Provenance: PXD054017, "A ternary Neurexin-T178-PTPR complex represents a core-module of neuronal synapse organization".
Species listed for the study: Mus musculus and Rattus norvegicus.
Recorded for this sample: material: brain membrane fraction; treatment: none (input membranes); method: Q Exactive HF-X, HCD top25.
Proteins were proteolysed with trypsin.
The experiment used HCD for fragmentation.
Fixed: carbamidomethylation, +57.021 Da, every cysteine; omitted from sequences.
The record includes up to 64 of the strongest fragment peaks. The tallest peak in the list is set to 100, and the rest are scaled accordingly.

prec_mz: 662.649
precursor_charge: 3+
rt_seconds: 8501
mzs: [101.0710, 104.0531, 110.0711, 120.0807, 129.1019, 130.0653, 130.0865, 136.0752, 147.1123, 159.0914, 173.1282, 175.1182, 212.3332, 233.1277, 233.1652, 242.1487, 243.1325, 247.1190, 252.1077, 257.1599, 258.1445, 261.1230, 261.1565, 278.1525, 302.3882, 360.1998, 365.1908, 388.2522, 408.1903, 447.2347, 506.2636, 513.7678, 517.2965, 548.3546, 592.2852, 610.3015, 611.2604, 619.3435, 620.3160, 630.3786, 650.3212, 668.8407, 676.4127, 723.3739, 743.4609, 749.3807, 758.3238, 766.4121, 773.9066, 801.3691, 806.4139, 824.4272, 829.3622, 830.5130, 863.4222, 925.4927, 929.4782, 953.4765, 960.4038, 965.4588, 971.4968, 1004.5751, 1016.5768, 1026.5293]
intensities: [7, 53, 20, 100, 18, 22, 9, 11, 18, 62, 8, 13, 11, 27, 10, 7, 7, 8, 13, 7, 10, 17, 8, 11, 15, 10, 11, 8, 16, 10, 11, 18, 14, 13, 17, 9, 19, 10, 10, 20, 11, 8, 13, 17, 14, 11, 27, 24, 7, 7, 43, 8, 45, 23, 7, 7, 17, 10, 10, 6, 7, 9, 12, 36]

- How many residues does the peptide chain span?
  It contains 16 residues.

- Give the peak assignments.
  147.1123 y1 +K, 278.1525 y2 +M, 506.2636 y4 +Q[+0.9840]V, 619.3435 y5 +I, 766.4121 y6 +F, 929.4782 y7 +Y, 1026.5293 y8 +P, 513.7678 y8++, 252.1077 b2 +HN, 365.1908 b3 +I, 611.2604 b5 +MD, 758.3238 b6 +F, 829.3622 b7 +A, 960.4038 b8 +M, 129.1019 y1-H2O, 130.0865 y1-NH3, 261.1230 y2-NH3, 749.3807 y6-NH3, 801.3691 a7, 233.1652 int FI-CO, 243.1325 int IQ[+0.9840], 261.1565 int FI, 408.1903 int PYF, 650.3212 int PYFIQ[+0.9840], 104.0531 imm(M), 110.0711 imm(H), 120.0807 imm(F), 136.0752 imm(Y)

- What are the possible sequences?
  HNIMDFAMPYFIQ[+0.9840]VMK
Est. probability: 98%
Not ruled out: none in contention